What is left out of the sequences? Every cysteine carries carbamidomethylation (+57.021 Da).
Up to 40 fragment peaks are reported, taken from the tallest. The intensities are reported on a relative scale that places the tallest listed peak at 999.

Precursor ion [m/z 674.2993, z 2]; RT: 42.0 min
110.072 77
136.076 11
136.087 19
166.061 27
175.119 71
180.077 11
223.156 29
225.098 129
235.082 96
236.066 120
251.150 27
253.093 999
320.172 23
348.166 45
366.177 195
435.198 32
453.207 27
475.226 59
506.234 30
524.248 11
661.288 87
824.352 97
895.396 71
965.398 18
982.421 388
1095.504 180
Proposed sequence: DHISAYGEGNER, probability 0.99
Calculated mass: 1346.5851 Da
Error: -0.8 ppm
Explained intensity: 93%
Bond coverage: 7 of 11
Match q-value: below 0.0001
Order not shown by the fragments: D1-H2, G7-E8, G9-E11
Fragment annotation: 110.072: Imm-H, 136.076: Imm-Y, 175.119: y1, 223.156: int HI-CO, 225.098: a2, 235.082: b2-H2O, 251.150: int HI, 253.093: b2, 348.166: b3-H2O, 366.177: b3, 435.198: b4-H2O, 453.207: b4, 475.226: y4, 506.234: b5-H2O, 524.248: b5, 661.288: y6, 824.352: y7, 895.396: y8, 965.398: y9-NH3, 982.421: y9, 1095.504: y10

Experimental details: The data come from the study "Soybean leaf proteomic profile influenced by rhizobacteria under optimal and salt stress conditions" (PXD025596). Sample: Glycine max. Experimental condition: material: leaf; setting: growth chamber, vermiculite; time: 28 days after planting. Digestion was done with trypsin. What were the spectra measured on? Q Exactive HF.